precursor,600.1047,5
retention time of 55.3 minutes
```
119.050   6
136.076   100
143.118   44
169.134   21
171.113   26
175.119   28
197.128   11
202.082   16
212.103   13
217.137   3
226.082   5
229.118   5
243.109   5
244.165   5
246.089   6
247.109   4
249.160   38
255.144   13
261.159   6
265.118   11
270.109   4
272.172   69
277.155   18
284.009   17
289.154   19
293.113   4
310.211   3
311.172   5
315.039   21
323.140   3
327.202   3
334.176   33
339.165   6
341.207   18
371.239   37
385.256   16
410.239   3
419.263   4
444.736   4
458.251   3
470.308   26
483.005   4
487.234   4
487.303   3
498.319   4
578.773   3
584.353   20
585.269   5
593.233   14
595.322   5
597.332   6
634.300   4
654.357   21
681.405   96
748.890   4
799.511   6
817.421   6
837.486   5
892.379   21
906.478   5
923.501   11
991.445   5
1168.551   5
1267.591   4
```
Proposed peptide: AVYLGELPHDQDVVEYIMNQPNVVPR picked at isotope +1
Match probability: 85%
Alternatives: something unlisted - 15%
Formula: C134H207N35O41S | Calculated mass: 2994.4909 Da | Protein: UDP-glucose:glycoprotein glucosyltransferase 1 (UGGT1, Q9NYU2) | Location: 669-694 | Protein's organism: Homo sapiens | Residues whose order the peaks leave open: A1-V2, L4-M18, N19-Q20
Identified fragments: 175.119 y1, 272.172 y2, 371.239 y3, 470.308 y4, 584.353 y5, 681.405 y6, 341.207 y6++, 923.501 y8, 171.113 b2, 334.176 b3, 255.144 y2-NH3, 906.478 y8-NH3, 143.118 a2, 169.134 internal VP-CO, 197.128 internal VP, 212.103 internal PN, 229.118 internal VE, 243.109 internal NQ, 246.089 internal MN, 249.160 internal YL-CO, 265.118 internal EY-CO, 277.155 internal YL, 293.113 internal EY, 311.172 internal PNV, 410.239 internal PNVV, 487.234 internal IMNQ, 593.233 internal PHDQD, 136.076 imm Y

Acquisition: The sample is from Homo sapiens. The peptides result from digestion with trypsin. Peptide fragmentation: HCD.